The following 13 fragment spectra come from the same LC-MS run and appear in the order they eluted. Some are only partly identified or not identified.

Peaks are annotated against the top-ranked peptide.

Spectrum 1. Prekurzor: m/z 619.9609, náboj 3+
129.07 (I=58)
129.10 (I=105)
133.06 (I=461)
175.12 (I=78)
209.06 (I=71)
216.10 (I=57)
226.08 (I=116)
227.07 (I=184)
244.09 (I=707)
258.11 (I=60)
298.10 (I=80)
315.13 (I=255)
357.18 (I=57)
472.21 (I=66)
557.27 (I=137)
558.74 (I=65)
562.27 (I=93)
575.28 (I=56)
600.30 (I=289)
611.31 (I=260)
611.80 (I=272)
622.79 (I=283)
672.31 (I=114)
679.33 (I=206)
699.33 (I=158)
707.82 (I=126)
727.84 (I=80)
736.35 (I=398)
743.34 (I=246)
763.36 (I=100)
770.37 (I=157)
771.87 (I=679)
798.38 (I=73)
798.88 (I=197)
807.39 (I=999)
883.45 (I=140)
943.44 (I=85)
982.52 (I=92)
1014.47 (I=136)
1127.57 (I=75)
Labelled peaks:
600.30: y4
557.27: y9++
622.79: y10++
679.33: y11++
736.35: y12++
771.87: y13++
807.39: y14++
244.09: b2
315.13: b3
129.10: y1-H2O
727.84: y12-NH3++
763.36: y13-NH3++
798.38: y14-H2O++
798.88: y14-NH3++
226.08: b2-H2O
227.07: b2-NH3
298.10: b3-NH3
216.10: a2
Matches:
1. DQAANLMANRGDHC[Carbamidomethyl]RK as its M+1 isotope (fairly confident, 90%)
Calculated monoisotopic mass: 1855.8530 Da; From protein: Dystrophin (DMD, P11532); Order not fixed by the main ion series: D1-Q2, A8-D12, H13-K16

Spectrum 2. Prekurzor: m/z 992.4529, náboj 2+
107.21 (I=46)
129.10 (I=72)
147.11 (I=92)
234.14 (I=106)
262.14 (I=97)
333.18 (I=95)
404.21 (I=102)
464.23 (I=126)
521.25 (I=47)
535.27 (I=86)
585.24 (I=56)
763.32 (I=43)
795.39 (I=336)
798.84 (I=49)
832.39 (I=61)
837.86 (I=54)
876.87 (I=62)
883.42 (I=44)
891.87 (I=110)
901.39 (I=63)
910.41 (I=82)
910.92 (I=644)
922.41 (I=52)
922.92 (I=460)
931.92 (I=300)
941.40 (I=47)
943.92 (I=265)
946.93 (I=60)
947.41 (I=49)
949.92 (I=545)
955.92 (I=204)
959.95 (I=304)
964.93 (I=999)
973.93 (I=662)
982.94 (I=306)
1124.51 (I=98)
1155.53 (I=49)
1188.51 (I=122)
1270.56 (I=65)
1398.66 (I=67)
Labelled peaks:
147.11: y1
234.14: y2
464.23: y4
535.27: y5
795.39: y7
1155.53: y10
1270.56: y11
1398.66: y12
832.39: y14++
585.24: b5
1188.51: b10
129.10: y1-H2O
521.25: b5-CH4SO
1124.51: b10-CH4SO
959.95: prec-CH4SO++
982.94: prec-H2O++
Matches:
1. M[Oxidation]ATHQKDC[Carbamidomethyl]SLPYATESK as its M+1 isotope (confident, 99%)
Calculated monoisotopic mass: 1981.8874 Da; From protein: Fibulin-1 (FBLN1, P23142); Order not fixed by the main ion series: M1-T3, H4-Q5, C8-L10, P11-Y12, T14-E15

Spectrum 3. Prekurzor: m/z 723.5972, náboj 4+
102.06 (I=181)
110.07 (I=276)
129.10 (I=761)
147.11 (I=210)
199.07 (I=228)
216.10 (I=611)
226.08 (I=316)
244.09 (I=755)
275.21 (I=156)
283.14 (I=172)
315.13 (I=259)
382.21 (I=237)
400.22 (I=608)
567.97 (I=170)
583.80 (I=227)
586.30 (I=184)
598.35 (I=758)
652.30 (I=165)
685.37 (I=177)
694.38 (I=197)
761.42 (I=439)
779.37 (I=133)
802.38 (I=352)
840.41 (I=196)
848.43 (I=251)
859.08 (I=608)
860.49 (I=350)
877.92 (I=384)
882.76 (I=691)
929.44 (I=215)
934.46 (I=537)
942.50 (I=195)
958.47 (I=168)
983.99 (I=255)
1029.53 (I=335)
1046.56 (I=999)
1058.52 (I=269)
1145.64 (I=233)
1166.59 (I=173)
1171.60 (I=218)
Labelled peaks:
147.11: y1
942.50: y9
1029.53: y10
1166.59: y11
583.80: y11++
877.92: y17++
934.46: y18++
983.99: y19++
802.38: y23+++
859.08: y25+++
882.76: y26+++
244.09: b2
315.13: b3
129.10: y1-H2O
840.41: y16-H2O++
226.08: b2-H2O
652.30: b13-H2O++
216.10: a2
102.06: E immonium
110.07: H immonium
Matches:
1. NEAGIDEGHVIGESESVHSGASKHSVEK as its M+2 isotope (fairly confident, 90%)
Calculated monoisotopic mass: 2888.3537 Da; From protein: Isoform 4 of Microtubule-associated protein 4 (MAP4, P27816-4); Order not fixed by the main ion series: N1-E2, G4-I5, D6-H9, G12-V17, G20-E27

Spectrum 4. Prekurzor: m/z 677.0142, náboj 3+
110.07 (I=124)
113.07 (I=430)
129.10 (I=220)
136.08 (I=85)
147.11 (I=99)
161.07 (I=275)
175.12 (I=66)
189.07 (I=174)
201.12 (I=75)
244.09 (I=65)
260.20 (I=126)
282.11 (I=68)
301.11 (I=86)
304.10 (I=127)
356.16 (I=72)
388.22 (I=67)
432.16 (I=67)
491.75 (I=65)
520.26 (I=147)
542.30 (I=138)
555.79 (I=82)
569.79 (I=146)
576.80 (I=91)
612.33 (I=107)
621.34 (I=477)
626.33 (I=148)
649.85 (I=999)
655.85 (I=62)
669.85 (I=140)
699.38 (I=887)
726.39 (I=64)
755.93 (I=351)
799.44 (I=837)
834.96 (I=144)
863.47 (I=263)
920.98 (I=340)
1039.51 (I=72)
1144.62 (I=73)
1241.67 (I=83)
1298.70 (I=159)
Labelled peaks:
147.11: y1
260.20: y2
1144.62: y11
1241.67: y12
621.34: y12++
1298.70: y13
649.85: y13++
699.38: y14++
755.93: y15++
799.44: y16++
834.96: y17++
863.47: y18++
920.98: y19++
189.07: b2
304.10: b3
432.16: b5
129.10: y1-H2O
161.07: a2
201.12: int(SI)
244.09: int(DGA)
110.07: H immonium
Matches:
1. GMDGASIVGPP[Oxidation]GPRGPP[Oxidation]GHIK (tentative, 55%)

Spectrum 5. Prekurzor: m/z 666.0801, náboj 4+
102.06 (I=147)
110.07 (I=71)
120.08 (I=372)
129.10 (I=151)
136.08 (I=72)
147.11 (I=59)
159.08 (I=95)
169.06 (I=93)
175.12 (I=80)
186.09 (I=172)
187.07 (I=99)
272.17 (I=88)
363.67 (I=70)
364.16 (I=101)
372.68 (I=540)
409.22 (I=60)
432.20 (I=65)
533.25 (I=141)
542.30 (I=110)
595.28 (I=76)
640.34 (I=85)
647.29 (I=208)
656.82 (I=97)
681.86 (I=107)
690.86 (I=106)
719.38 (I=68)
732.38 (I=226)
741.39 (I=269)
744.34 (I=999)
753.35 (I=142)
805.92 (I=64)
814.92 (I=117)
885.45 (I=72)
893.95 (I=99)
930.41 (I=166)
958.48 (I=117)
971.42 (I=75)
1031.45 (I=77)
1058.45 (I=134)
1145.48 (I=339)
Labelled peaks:
175.12: y1
272.17: y2
432.20: y3
533.25: y4
647.29: y5
744.34: y6
372.68: y6++
930.41: y8
1031.45: y9
159.08: b2
640.34: b14++
690.86: b15++
741.39: b16++
814.92: b17++
893.95: b19++
958.48: b20++
363.67: y6-H2O++
364.16: y6-NH3++
681.86: b15-H2O++
732.38: b16-H2O++
805.92: b17-H2O++
885.45: b19-NH3++
169.06: int(GE-H2O)
187.07: int(GE)
102.06: E immonium
120.08: F immonium
Matches:
1. ASGPPKGPSRASSVTTFTGEPNTC[Carbamidomethyl]PR as its M+2 isotope (confident, 99%)
Calculated monoisotopic mass: 2658.2820 Da; From protein: Cysteine-rich protein 2 (CRIP2, P52943); Order not fixed by the main ion series: A1-S2, G3-V14

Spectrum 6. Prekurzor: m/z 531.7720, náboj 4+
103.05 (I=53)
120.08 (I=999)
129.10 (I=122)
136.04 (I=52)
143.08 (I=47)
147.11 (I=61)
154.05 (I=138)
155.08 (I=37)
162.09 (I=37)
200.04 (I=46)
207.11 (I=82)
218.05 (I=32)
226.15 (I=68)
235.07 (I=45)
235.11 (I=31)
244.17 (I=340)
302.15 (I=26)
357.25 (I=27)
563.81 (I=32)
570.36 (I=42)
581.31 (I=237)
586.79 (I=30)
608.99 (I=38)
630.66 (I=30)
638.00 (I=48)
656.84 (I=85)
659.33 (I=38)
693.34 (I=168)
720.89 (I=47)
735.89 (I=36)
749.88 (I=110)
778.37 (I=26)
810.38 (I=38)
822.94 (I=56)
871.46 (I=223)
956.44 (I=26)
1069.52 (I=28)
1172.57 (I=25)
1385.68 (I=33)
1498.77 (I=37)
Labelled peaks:
147.11: y1
244.17: y2
357.25: y3
570.36: y5
563.81: y10++
656.84: y12++
720.89: y13++
822.94: y15++
871.46: y16++
581.31: y16+++
659.33: y18+++
235.11: b2
129.10: y1-H2O
226.15: y2-H2O
207.11: a2
155.08: int(PG)
235.07: int(SM[Oxidation])
302.15: int(PGF)
120.08: F immonium
Matches:
1. FSM[Oxidation]PGFKGEGREVDVNLPK as its M+1 isotope (confident, 98%)
Calculated monoisotopic mass: 2122.0517 Da; From protein: Neuroblast differentiation-associated protein AHNAK (AHNAK, Q09666); Order not fixed by the main ion series: G5-F6, G8-E9, G10-D14, V15-N16

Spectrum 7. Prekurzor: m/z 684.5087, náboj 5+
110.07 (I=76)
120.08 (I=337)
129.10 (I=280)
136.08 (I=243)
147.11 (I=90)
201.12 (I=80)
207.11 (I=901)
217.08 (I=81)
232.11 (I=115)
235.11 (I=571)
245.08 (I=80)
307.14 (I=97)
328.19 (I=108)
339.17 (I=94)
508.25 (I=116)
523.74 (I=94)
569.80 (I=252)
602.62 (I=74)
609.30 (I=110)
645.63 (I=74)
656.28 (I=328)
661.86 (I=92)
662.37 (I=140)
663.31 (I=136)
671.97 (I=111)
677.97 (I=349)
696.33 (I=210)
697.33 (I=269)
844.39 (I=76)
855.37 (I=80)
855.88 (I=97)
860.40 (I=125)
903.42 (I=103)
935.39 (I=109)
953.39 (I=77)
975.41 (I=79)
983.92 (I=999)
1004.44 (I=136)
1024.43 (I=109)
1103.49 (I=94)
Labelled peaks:
147.11: y1
307.14: y2
953.39: y7
1024.43: y8
855.37: y13++
935.39: y14++
983.92: y15++
656.28: y15+++
235.11: b2
129.10: y1-H2O
975.41: y15-NH3++
207.11: a2
110.07: H immonium
120.08: F immonium
136.08: Y immonium
855.88: y13++ 13C
Matches:
1. SFIPKDNQNFC[Carbamidomethyl]VPC[Carbamidomethyl]YEKQHAMQC[Carbamidomethyl]VQC[Carbamidomethyl]K as its M+2 isotope (fairly confident, 85%)
Calculated monoisotopic mass: 3415.5029 Da; From protein: Four and a half LIM domains protein 2 (FHL2, Q14192); Order not fixed by the main ion series: S1-F2, I3-V12, Y15-H19, M21-Q25

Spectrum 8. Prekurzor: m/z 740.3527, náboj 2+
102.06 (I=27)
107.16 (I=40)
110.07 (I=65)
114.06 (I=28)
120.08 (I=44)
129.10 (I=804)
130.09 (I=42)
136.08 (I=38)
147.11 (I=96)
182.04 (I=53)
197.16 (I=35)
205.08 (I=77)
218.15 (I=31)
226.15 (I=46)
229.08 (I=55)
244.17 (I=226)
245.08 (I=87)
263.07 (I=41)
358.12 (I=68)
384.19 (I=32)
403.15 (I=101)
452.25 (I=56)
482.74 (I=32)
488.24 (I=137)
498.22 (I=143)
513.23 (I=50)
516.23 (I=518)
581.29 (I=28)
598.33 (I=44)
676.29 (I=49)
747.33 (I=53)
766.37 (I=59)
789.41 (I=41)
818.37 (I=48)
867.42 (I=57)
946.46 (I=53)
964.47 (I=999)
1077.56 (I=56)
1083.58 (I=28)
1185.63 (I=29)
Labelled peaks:
147.11: y1
218.15: y2
452.25: y4
581.29: y5
766.37: y7
867.42: y8
964.47: y9
482.74: y9++
1077.56: y10
403.15: b3
516.23: b4
129.10: y1-H2O
130.09: y1-NH3
946.46: y9-H2O
498.22: b4-H2O
488.24: a4
384.19: int(PTGQ)
513.23: int(PTGQE)
676.29: int(PTGQEY)
102.06: E immonium
136.08: Y immonium
Matches:
1. C[Pyro-carbamidomethyl]MKIPTGQEYAAK (leaning, 70%)

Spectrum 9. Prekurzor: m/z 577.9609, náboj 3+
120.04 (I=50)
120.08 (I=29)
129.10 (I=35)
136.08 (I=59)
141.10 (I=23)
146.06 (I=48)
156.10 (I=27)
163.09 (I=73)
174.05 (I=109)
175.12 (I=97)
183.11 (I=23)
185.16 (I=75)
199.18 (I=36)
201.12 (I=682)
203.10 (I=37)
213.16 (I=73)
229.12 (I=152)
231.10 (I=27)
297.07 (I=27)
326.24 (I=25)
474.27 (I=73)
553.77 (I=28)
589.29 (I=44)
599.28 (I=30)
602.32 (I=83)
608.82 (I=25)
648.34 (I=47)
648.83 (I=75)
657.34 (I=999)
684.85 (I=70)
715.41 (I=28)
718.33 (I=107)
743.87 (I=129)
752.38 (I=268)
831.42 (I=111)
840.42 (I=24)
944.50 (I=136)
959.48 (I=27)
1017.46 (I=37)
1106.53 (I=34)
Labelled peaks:
175.12: y1
474.27: y4
602.32: y5
715.41: y6
959.48: y8
608.82: y10++
657.34: y11++
752.38: y12++
229.12: b2
1017.46: b8
648.34: y11-H2O++
648.83: y11-NH3++
743.87: y12-NH3++
599.28: b5-H2O
201.12: a2
Matches:
1. DIW[Trp->Kynurenin]PTRDEIQAVER (fairly confident, 90%)
Calculated monoisotopic mass: 1730.8588 Da; From protein: Cytoplasmic aconitate hydratase (ACO1, P21399); Order not fixed by the main ion series: D1-I2, T5-R6, D7-E8, A11-E13

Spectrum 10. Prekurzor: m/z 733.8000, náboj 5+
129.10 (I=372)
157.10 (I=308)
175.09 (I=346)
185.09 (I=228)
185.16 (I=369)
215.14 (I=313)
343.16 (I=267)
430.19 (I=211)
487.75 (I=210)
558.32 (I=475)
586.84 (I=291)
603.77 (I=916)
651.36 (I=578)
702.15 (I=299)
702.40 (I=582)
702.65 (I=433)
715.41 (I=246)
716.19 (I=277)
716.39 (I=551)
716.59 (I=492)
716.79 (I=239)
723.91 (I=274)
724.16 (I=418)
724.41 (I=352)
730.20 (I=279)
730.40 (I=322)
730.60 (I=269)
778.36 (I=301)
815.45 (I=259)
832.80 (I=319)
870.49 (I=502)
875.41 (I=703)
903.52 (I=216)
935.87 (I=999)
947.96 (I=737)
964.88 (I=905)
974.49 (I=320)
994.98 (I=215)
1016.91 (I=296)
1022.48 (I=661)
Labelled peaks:
586.84: y11++
651.36: y12++
715.41: y13++
815.45: y15++
832.80: y23+++
870.49: y24+++
903.52: y25+++
935.87: y26+++
964.88: y27+++
1016.91: y29+++
716.19: y35^5
185.09: b2
343.16: b4
430.19: b5
157.10: a2
730.20: prec-NH3^5
716.39: y35^5 13C
716.59: y35^5 13C2
716.79: y35^5 13C3
730.40: prec-NH3^5 13C
730.60: prec-NH3^5 13C2
Matches:
1. SPGTSGEGVSPVITVRPVNVTAEKEVSTGTVLRSPR as its M+1 isotope (fairly confident, 90%)
Calculated monoisotopic mass: 3662.9592 Da; From protein: Filamin-A-interacting protein 1 (FILIP1, Q7Z7B0); Order not fixed by the main ion series: G3-T4, G6-E7, G8-V9, T14-T21, A22-E23, V26-R36

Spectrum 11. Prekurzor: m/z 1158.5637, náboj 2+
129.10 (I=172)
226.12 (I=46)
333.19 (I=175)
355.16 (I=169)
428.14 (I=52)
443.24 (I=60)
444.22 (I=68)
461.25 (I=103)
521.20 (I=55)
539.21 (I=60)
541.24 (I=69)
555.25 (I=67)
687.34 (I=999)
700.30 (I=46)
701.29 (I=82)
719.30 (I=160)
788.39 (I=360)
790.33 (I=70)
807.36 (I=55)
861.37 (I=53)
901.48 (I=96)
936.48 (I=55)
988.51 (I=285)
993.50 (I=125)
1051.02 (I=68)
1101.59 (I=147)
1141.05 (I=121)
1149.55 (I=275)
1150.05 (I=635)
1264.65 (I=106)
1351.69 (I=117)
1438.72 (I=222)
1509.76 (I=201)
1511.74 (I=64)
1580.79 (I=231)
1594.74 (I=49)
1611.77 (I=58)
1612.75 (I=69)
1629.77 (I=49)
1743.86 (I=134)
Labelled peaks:
333.19: y2
461.25: y3
687.34: y5
788.39: y6
901.48: y7
988.51: y8
1101.59: y9
1264.65: y10
1351.69: y11
1438.72: y12
1509.76: y13
1580.79: y14
1743.86: y15
936.48: y16++
993.50: y17++
1051.02: y18++
807.36: b7
1629.77: b15
129.10: y1-H2O
443.24: y3-H2O
444.22: y3-NH3
428.14: b4-NH3
555.25: b5-H2O
719.30: b6-NH3
790.33: b7-NH3
861.37: b8-NH3
1611.77: b15-H2O
1612.75: b15-NH3
1149.55: prec-H2O++
1150.05: prec-NH3++
355.16: int(PEQ)
541.24: int(PEQW)
Matches:
1. QSN[Deamidated]NKYAASSYLSLTPEQWK (fairly confident, 95%)
2. QSNN[Deamidated]KYAASSYLSLTPEQWK (doubtful, 5%)
Calculated monoisotopic mass: 2315.1070 Da; Order not fixed by the main ion series: Q1-S2, P16-E17, W19-K20

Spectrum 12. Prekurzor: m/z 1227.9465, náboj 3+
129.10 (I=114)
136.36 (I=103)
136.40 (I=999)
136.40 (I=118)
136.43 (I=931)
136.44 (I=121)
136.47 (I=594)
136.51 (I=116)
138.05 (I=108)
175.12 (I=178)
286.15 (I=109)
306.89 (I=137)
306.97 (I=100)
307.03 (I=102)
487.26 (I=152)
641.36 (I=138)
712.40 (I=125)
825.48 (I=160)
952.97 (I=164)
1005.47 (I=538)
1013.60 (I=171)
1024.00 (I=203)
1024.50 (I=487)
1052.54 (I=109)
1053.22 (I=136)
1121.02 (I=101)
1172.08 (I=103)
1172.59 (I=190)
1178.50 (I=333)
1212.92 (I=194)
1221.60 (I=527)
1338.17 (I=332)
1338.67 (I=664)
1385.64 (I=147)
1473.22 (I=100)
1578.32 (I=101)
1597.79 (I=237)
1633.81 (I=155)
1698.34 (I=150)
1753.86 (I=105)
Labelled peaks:
175.12: y1
487.26: y5
1633.81: y16
952.97: y18++
1338.17: y26++
286.15: b2
1005.47: b10
1024.00: b20++
1221.60: prec-NH3+++
1024.50: b20++ 13C
1338.67: y26++ 13C
Matches:
1. REPAPNAPGDIAAAFPAERDSSTPYQEIAAVPSAGR as its M+2 isotope (tentative, 60%)

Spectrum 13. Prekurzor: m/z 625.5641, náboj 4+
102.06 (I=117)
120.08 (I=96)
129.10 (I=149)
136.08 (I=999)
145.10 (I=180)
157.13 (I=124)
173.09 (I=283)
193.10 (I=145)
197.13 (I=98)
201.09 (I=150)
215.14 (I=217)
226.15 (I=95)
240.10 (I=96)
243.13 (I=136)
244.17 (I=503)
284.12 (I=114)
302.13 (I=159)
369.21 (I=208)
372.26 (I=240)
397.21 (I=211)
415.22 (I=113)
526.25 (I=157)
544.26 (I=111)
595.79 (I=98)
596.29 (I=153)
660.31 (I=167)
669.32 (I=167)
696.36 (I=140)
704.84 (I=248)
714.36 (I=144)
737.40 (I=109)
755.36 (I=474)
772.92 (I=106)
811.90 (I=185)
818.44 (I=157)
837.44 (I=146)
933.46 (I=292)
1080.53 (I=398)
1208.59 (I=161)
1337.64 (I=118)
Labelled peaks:
244.17: y2
372.26: y3
818.44: y6
933.46: y7
1080.53: y8
1208.59: y9
1337.64: y10
669.32: y10++
704.84: y11++
755.36: y12++
811.90: y13++
302.13: b3
415.22: b4
544.26: b5
714.36: b7
129.10: y1-H2O
226.15: y2-H2O
595.79: y9-H2O++
596.29: y9-NH3++
660.31: y10-H2O++
284.12: b3-H2O
397.21: b4-H2O
526.25: b5-H2O
696.36: b7-H2O
102.06: a1
145.10: int(TA-CO)
173.09: int(TA)
197.13: int(LT-H2O)
201.09: int(AE)
215.14: int(LT)
243.13: int(IE)
120.08: F immonium
136.08: Y immonium
Matches:
1. ETAIELGYLTAEQFDEW[Dioxidation]VKPK (fairly confident, 85%)
Calculated monoisotopic mass: 2498.2217 Da; From protein: Fumarate hydratase, mitochondrial (FH, P07954); Order not fixed by the main ion series: E1-A3, L6-G7, E16-V18, P20-K21

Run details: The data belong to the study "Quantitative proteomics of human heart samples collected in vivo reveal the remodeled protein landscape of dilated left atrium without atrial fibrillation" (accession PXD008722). Sample organism: Homo sapiens. The enzyme used for digestion was trypsin. The peptide ions were fragmented by HCD; the mass spectrometer was Q Exactive.